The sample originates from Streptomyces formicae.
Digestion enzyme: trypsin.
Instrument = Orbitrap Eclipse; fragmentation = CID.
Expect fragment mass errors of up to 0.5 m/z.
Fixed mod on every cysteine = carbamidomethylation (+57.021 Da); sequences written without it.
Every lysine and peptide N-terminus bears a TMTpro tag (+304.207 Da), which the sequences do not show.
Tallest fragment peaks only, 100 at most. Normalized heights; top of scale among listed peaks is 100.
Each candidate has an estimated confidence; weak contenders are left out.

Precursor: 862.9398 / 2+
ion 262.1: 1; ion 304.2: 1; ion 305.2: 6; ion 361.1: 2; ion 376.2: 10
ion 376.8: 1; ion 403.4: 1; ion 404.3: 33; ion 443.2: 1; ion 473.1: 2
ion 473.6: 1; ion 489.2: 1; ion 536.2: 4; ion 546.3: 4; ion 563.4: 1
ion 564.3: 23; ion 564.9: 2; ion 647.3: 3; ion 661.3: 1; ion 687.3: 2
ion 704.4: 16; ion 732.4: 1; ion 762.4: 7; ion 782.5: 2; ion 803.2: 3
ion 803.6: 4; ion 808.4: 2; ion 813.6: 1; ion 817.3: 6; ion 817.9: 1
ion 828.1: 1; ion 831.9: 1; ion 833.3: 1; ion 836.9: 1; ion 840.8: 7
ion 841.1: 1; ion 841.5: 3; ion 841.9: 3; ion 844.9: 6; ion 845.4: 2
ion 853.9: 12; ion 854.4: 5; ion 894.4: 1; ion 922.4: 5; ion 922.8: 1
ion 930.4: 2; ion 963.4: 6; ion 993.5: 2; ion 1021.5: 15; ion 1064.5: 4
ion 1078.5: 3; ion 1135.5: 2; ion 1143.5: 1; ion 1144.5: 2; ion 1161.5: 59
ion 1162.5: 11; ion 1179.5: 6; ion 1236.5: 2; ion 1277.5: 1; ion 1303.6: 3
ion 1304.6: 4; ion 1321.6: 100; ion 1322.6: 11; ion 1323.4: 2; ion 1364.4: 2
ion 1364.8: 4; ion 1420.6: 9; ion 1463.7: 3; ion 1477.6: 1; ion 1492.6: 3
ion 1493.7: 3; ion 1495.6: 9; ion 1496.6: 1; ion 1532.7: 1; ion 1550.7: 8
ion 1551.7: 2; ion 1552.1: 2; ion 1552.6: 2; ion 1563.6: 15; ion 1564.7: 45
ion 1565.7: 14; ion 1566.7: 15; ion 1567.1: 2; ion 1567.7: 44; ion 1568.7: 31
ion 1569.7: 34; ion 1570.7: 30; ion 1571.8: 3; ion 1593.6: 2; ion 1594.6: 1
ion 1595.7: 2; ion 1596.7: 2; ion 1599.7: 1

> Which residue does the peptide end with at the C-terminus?
R (arginine).

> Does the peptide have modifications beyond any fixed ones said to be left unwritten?
No modification to report.

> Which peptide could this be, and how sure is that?
* VCPTCVGTGQVSR (99%)

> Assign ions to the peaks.
376.2 [a1+] | 404.3 [b1+] | 536.2 [a2+] | 564.3 [b2+] | 647.3 [y6+] | 704.4 [y7+] | 762.4 [b4+] | 853.9 [parent-H2O++] | 922.4 [b5+] | 963.4 [y9+] | 1021.5 [b6+] | 1064.5 [y10+] | 1078.5 [b7+] | 1161.5 [y11+] | 1162.5 [y11+ iso1] | 1179.5 [b8+] | 1236.5 [b9+] | 1303.6 [y12-H2O+] | 1304.6 [y12-NH3+] | 1321.6 [y12+] | 1322.6 [y12+ iso1] | 1364.8 [b10+] | 1463.7 [b11+] | 1550.7 [b12+] | 1551.7 [b12+ iso1]

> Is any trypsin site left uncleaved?
Zero missed sites.

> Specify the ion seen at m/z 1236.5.
The signal at m/z 1236.5 is annotated b9+: the first 9 residues (VCPTCVGTG), charge 1+.

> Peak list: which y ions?
y6, y7, y9, y10, y11 and y12.

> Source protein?
Chaperone protein DnaJ (dnaJ, A0A291QCA4), residues 192 to 204.